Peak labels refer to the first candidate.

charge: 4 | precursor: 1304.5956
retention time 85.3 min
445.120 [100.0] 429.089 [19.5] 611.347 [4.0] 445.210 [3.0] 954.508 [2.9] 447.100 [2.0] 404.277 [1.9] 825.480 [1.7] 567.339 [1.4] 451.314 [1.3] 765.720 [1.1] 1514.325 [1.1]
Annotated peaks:
b1	404.28
y1	451.31
b2	567.34
y2	611.35
y4	825.48
b6	954.51
Likeliest peptide: [iTRAQ8plex]-VYGGC[Carbamidomethyl]LC[Carbamidomethyl]YGPPIENGFYYDM[Oxidation]YLEEGGVSSNDFSSLETLC[Carbamidomethyl]K[iTRAQ8plex] - 0.60
Observed mass: 5214.353 Da

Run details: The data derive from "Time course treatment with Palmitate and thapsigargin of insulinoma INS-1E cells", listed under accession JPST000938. Organism of origin: Rattus rattus. The sample: material: INS-1E insulinoma cells; strain: INS-1E. Proteolysis: trypsin. Fragmentation by HCD; spectra measured on LTQ Orbitrap Velos.